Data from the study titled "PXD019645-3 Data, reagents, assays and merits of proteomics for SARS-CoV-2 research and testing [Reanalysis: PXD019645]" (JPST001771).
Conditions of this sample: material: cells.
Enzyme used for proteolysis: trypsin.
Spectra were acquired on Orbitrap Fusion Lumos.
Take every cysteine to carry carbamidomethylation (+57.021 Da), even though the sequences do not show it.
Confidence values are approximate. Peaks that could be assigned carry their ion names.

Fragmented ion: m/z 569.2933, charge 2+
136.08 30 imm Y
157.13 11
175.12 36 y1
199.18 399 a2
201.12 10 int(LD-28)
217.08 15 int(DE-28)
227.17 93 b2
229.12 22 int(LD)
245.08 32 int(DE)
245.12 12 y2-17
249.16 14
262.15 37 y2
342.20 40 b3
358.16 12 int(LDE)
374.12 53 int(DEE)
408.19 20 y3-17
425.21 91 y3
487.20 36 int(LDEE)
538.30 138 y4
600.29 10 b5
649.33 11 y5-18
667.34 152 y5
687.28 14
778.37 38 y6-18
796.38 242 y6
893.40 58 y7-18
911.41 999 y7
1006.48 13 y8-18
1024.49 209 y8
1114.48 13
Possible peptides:
  LLDEELYSR (0.99)
PTMs: none | Elemental formula: C50H80N12O18 | Monoisotopic mass: 1136.5714 Da | Intensity explained: 98% | Bonds covered: 8 of 8 | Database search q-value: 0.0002 | Observed mass: 1136.572 Da | Residues the ladder does not order: none